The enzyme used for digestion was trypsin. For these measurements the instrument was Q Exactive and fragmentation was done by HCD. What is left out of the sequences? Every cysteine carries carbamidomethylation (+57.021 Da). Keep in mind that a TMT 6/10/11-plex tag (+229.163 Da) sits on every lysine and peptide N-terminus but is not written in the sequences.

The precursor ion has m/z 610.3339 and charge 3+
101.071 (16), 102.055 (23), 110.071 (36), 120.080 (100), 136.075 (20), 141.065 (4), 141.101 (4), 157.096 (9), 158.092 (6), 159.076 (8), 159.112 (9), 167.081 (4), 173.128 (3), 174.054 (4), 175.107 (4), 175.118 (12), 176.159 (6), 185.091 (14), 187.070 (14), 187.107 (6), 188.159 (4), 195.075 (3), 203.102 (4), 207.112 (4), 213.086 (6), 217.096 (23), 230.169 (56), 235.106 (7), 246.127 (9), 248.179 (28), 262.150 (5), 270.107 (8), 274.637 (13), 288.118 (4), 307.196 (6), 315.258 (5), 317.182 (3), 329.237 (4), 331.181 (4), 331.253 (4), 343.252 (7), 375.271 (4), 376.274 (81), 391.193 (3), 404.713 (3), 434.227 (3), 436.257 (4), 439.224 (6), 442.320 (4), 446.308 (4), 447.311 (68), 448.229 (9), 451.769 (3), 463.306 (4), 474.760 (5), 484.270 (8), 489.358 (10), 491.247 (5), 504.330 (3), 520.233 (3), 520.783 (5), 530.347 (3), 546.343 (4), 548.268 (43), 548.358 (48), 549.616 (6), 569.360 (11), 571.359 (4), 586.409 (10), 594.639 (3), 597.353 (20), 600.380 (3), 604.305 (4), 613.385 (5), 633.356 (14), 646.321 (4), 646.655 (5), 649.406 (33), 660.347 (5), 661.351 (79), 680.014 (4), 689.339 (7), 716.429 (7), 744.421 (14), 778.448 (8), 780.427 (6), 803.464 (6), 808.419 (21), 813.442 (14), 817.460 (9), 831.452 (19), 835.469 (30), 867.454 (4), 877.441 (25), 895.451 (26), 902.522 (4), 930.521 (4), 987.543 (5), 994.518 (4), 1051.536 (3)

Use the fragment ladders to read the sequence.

The neutral mass of the precursor (m/z 610.3339, 3+) is 1827.980 Da.

Stepping through the y ions from the C-terminus, beginning from water plus a proton (19.018):
y1 376.274: +357.256 = K(+229.16)
y2 447.311: +71.037 = A
y3 548.358: +101.047 = T
y4 649.406: +101.048 = T
y5 778.448: +129.042 = E
y6 835.469: +57.021 = G
MH+ - last y ion: 993.52 = an unassigned stretch

Beginning at a proton (1.007), read the b ions from the N-terminus:
b2 434.227: +433.220 = possibly G + M(+15.99), after taking off the terminal +229.16 (order not shown)
b3 491.247: +57.020 = G
b4 548.268: +57.021 = G
b5 661.351: +113.083 = L/I
b6 808.419: +147.068 = F
b7 895.451: +87.032 = S
b8 994.518: +99.067 = V
b9 1051.536: +57.018 = G

Result: [433.220]GGLFSVGETTAK, incomplete where a mass is shown. I and L are not distinguished.

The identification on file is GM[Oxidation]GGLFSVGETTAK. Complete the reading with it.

433.220 = [TMT6plex]-GM[Oxidation] (calculated 433.220)
Its calculated mass is 1827.981 Da, and the precursor gives 1827.980.

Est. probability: 99%
Assigned peaks: 102.055 -> imm(E); 120.080 -> imm(F); 157.096 -> internal-VG; 159.076 -> internal-GE-CO; 159.112 -> internal-SV-CO; 175.107 -> internal-TT-CO; 185.091 -> internal-TT-H2O; 187.070 -> internal-GE; 187.107 -> internal-SV; 203.102 -> internal-TT; 207.112 -> internal-FS-CO; 217.096 -> internal-FS-H2O; 230.169 -> intact tag; 235.106 -> internal-FS; 270.107 -> internal-GET-H2O; 288.118 -> internal-GET; 376.274 -> y1; 391.193 -> internal-FSVG; 434.227 -> b2; 447.311 -> y2; 484.270 -> b4-CH4SO; 491.247 -> b3; 530.347 -> y3-H2O; 548.268 -> b4; 548.358 -> y3; 597.353 -> b5-CH4SO; 633.356 -> a5; 649.406 -> y4; 661.351 -> b5; 744.421 -> b6-CH4SO; 778.448 -> y5; 780.427 -> a6; 808.419 -> b6; 817.460 -> y6-H2O; 831.452 -> b7-CH4SO; 835.469 -> y6; 867.454 -> a7; 877.441 -> b7-H2O; 895.451 -> b7; 930.521 -> b8-CH4SO; 987.543 -> b9-CH4SO; 994.518 -> b8; 1051.536 -> b9